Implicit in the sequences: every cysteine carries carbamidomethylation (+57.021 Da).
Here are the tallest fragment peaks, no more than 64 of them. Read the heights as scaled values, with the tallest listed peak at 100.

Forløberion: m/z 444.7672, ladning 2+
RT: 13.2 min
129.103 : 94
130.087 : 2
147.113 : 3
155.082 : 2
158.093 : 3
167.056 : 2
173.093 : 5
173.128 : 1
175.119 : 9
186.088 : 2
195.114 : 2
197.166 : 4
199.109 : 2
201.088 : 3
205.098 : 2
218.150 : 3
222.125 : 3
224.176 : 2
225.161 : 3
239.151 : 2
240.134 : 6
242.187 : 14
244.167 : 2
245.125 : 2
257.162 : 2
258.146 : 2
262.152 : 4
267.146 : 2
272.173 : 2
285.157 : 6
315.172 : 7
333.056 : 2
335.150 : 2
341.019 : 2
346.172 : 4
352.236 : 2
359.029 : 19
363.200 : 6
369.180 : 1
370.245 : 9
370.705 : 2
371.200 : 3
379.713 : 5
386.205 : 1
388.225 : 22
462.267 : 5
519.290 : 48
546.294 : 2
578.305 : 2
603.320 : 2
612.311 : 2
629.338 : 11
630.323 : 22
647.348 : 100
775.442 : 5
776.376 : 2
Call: LKQGVTSR
Chance of being right: 99%
Mods: none
Monoisotopic mass: 887.5189 Da
Share of listed intensity explained: 63%
Cleavages seen: 7 of 7
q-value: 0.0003
Species: Homo sapiens
Stretches of unproven order: none
Identified fragments: 647.348 y(6)+, 519.290 y(5)+, 630.323 y(6)-NH3+, 388.225 y(7)++, 242.187 b(2)+, 629.338 y(6)-H2O+, 370.245 b(3)+, 175.119 y(1)+, 315.172 y(6)-H2O++, 363.200 y(3)+, 240.134 int(GVT-H2O), 285.157 int(QGV), 379.713 y(7)-NH3++, 775.442 y(7)+, 462.267 y(4)+, 262.152 y(2)+, 346.172 y(3)-NH3+, 225.161 b(2)-NH3+, 158.093 y(1)-NH3+, 258.146 int(GVT), 186.088 int(QG), 224.176 b(2)-H2O+, 352.236 b(3)-H2O+, 257.162 int(KQ), 245.125 y(2)-NH3+, 386.205 int(QGVT)

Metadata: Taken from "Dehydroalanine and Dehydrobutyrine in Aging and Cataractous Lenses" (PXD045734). Sample origin: Homo sapiens. Conditions of this sample: material: lens fiber cells; extract: urea-insoluble fraction. Proteolytic enzyme: trypsin. Setup: Q Exactive, HCD.